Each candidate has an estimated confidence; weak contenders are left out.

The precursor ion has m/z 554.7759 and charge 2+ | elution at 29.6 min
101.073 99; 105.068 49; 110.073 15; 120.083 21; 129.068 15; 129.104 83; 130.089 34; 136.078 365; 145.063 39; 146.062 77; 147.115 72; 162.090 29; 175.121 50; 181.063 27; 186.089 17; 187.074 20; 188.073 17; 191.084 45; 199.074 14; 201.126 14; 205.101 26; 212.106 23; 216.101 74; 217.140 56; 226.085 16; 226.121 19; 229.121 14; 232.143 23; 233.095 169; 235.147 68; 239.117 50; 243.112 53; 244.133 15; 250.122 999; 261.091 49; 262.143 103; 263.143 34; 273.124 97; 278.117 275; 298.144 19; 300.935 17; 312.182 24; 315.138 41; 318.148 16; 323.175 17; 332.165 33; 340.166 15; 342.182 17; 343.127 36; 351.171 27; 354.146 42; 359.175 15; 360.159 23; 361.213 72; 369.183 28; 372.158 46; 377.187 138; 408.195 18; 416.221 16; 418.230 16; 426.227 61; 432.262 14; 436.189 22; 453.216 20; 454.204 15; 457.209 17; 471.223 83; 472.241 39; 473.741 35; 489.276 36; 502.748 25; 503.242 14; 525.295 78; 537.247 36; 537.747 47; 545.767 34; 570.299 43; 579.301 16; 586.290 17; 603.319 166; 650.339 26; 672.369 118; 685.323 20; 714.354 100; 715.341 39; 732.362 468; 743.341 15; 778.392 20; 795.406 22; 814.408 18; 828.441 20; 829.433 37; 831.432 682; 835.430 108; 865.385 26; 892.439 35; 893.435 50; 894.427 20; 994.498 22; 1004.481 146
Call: NYVENQVDK (secure)
Molecular formula: C47H73N13O18; Theoretical neutral mass: 1107.5197 Da; Precursor error: +15.9 ppm; Intensity explained: 64%; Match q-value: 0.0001; Protein match: RNA-binding protein (RAK27_15945, A0AAW9JZS2); Location: 141-149; Organism: Carnobacterium maltaromaticum; Measured neutral mass: 1107.537 Da; Order not shown by the fragments: none
Fragment ions: 250.122 is a2 | 831.432 is y7 | 732.362 is y6 | 136.078 is imm Y | 278.117 is b2 | 603.319 is y5 | 377.187 is b3 | 262.143 is y2 | 714.354 is y6-H2O | 101.073 is imm Q | 129.104 is y1-H2O | 471.223 is internal VENQ | 147.115 is y1 | 361.213 is y3 | 235.147 is internal YV-CO | 243.112 is internal NQ | 261.091 is b2-NH3 | 372.158 is internal ENQ | 354.146 is internal ENQ-H2O | 715.341 is y6-NH3 | 489.276 is y4 | 130.089 is y1-NH3 | 545.767 is precursor-H2O^2 | 263.143 is internal YV | 360.159 is b3-NH3 | 994.498 is y8 | 814.408 is y7-NH3 | 586.290 is y5-NH3 | 457.209 is internal NQVD | 342.182 is internal NQV | 416.221 is y7^2 | 359.175 is b3-H2O | 244.133 is y2-H2O | 229.121 is internal VE | 201.126 is internal VE-CO
Probably co-isolated: SGQYFVNHR [z=2] - 145.063 is b2 | 175.121 is y1 | 273.124 is b3 | 312.182 is y2 | 426.227 is y3 | 436.189 is b4 | 525.295 is y4 | 672.369 is y5 | 835.430 is y6

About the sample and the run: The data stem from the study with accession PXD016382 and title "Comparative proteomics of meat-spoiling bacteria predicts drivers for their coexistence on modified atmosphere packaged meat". Conditions of this sample: material: bacterial cells; medium: meat simulation medium; time: exponential growth phase. Protein cleavage by trypsin. Fragment spectra were generated by HCD and measured on Q Exactive HF-X.